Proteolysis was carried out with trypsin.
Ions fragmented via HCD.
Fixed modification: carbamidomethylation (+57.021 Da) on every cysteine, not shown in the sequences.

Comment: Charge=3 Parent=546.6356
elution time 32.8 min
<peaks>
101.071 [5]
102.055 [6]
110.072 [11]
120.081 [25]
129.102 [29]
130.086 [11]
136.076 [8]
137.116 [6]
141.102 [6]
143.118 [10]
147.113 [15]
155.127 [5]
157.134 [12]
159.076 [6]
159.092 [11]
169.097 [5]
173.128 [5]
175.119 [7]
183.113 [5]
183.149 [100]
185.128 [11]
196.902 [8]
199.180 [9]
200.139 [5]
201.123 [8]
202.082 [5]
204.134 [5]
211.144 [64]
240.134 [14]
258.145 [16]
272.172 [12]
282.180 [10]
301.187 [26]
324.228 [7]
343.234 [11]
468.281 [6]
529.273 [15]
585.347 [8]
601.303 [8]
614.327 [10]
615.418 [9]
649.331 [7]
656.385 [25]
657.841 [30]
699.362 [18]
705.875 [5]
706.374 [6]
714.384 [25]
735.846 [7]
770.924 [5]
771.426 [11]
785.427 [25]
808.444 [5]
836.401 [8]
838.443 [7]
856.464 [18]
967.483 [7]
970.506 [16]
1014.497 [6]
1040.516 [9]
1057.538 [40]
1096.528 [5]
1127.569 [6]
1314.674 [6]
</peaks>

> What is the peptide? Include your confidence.
PLLSGISNAEARQPGK, probability 0.99

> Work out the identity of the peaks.
mz,ion
147.113,y1
204.134,y2
301.187,y3
585.347,y5
656.385,y6
785.427,y7
856.464,y8
970.506,y9
1057.538,y10
529.273,y10++
614.327,y12++
1314.674,y13
657.841,y13++
714.384,y14++
770.924,y15++
211.144,b2
324.228,b3
468.281,b5
129.102,y1-H2O
130.086,y1-NH3
1040.516,y10-NH3
649.331,y13-NH3++
705.875,y14-NH3++
183.149,a2
173.128,int(LS-CO)
183.113,int(LS-H2O)
201.123,int(LS)
202.082,int(SN)
240.134,int(LSG-H2O)
258.145,int(LSG)
101.071,immonium Q
102.055,immonium E
706.374,y14-NH3++ 13C

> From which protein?
Double-stranded RNA-specific editase 1 (ADARB1, P78563), residues 619 to 634.

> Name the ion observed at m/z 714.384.
mz=714.384; ion=y14++; description=the last 14 residues (LSGISNAEARQPGK), charge 2+